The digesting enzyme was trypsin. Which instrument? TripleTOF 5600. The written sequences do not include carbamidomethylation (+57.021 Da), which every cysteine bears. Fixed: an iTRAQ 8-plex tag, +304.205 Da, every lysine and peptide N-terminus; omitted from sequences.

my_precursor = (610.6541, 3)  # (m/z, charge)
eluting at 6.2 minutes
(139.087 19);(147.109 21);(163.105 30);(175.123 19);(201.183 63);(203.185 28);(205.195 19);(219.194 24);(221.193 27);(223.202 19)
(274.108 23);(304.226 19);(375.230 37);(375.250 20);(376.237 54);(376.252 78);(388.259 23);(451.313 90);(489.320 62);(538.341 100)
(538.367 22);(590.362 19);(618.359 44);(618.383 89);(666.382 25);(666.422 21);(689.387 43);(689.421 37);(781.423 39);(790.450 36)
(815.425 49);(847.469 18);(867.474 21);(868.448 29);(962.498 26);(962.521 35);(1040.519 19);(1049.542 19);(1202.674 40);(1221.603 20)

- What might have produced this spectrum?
    AIEATGDSN(deam)GASK: strong, 90%

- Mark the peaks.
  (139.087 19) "?";(147.109 21) "?";(163.105 30) "?";(175.123 19) "?";(201.183 63) "?";(203.185 28) "?";(205.195 19) "?";(219.194 24) "?";(221.193 27) "?";(223.202 19) "?"
(274.108 23) "?";(304.226 19) "?";(375.230 37) "?";(375.250 20) "?";(376.237 54) "?";(376.252 78) "b1";(388.259 23) "?";(451.313 90) "y1";(489.320 62) "?";(538.341 100) "y2"
(538.367 22) "?";(590.362 19) "?";(618.359 44) "?";(618.383 89) "b3";(666.382 25) "?";(666.422 21) "?";(689.387 43) "?";(689.421 37) "b4";(781.423 39) "y5";(790.450 36) "b5"
(815.425 49) "?";(847.469 18) "b6";(867.474 21) "?";(868.448 29) "?";(962.498 26) "?";(962.521 35) "b7";(1040.519 19) "y8";(1049.542 19) "b8";(1202.674 40) "?";(1221.603 20) "b10"